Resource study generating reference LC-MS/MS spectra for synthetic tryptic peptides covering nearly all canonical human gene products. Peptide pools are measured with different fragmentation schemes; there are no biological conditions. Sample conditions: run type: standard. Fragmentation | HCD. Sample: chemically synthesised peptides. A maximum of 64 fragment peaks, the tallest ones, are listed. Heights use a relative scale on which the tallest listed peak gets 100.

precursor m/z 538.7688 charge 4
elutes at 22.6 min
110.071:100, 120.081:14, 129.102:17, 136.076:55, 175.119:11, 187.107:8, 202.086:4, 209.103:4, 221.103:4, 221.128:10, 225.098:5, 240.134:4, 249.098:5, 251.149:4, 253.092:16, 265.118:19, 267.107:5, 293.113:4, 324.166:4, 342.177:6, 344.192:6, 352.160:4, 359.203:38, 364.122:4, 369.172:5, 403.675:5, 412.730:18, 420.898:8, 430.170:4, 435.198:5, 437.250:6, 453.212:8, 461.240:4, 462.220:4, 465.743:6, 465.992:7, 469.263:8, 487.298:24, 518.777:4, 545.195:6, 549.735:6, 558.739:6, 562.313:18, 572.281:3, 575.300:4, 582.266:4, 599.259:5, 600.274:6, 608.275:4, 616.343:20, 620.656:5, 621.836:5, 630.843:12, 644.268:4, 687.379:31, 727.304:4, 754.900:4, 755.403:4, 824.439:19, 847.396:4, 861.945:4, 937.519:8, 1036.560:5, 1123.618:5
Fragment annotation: y1 at 175.119 | y3 at 359.203 | y4 at 487.298 | y5 at 616.343 | y6 at 687.379 | y6++ at 344.192 | y7 at 824.439 | y8 at 937.519 | y8++ at 469.263 | y10 at 1123.618 | y10++ at 562.313 | y11++ at 630.843 | y11+++ at 420.898 | y13++ at 754.900 | y15++ at 861.945 | y16+++ at 620.656 | y16++++ at 465.743 | b2 at 293.113 | b3 at 430.170 | b4 at 545.195 | b5 at 644.268 | b9++ at 558.739 | b10++ at 608.275 | y3-NH3 at 342.177 | y11-H2O++ at 621.836 | b6-H2O at 727.304 | b9-H2O++ at 549.735 | a2 at 265.118 | int SV at 187.107 | int HA at 209.103 | int HS at 225.098 | int EH-H2O at 249.098 | int LH at 251.149 | int HD at 253.092 | int EH at 267.107 | int HSV at 324.166 | int HDV at 352.160 | int HSVL at 437.250 | int HDVT at 453.212 | imm. H at 110.071 | imm. F at 120.081 | imm. Y at 136.076 | y16++++ iso1 at 465.992 | y13++ iso1 at 755.403
First choice: YEHDVTFHSVLHAEKPSR
Confidence: 99%
Modifications: none | Molecular formula: C96H142N28O29 | Order not shown by the fragments: Y1-E2, T6-F7, P16-S17